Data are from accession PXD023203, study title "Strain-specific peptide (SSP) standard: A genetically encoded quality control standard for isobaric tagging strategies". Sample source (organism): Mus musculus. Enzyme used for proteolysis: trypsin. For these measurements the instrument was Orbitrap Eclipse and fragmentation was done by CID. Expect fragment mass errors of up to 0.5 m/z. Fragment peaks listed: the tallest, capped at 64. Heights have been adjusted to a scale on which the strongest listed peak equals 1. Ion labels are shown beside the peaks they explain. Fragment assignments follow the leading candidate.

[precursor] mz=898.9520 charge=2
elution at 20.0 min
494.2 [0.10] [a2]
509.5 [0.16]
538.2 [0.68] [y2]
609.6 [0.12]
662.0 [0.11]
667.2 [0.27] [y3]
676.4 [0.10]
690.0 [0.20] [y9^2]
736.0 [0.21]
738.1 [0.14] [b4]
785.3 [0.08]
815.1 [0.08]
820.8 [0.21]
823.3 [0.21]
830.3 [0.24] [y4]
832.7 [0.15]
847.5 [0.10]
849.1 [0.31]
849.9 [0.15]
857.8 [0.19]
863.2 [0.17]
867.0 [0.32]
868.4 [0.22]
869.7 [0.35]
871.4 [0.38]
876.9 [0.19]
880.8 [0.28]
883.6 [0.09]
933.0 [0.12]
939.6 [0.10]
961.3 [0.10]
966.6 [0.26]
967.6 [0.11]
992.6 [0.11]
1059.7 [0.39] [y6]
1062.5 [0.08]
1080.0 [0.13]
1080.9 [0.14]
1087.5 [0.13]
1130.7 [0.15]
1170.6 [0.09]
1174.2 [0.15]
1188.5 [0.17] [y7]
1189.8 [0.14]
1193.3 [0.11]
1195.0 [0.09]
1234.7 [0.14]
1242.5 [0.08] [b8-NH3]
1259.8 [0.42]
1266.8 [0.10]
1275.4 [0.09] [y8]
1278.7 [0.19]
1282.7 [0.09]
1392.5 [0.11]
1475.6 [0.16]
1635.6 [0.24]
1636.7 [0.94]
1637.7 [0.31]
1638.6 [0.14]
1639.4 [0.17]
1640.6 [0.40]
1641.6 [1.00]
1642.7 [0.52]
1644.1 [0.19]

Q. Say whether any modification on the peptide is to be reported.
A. Yes (a TMTpro tag on the N-terminus and a TMTpro tag on K10).

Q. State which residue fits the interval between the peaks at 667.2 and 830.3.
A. The gap amounts to 163.1; the matching residue is tyrosine (Y) at residue mass 163.1.

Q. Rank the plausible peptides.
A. (+304.21)-NCSETQYESK(+304.21)
How sure: confident

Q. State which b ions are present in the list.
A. b4.

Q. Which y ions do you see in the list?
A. y2, y3, y4, y6, y7, y8 and y9.

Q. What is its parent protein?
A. 14-3-3 protein gamma (Ywhag, P61982), residues 111 to 120.

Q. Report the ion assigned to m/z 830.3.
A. The signal at m/z 830.3 is annotated y4: the last 4 residues (YESK), charge 1+.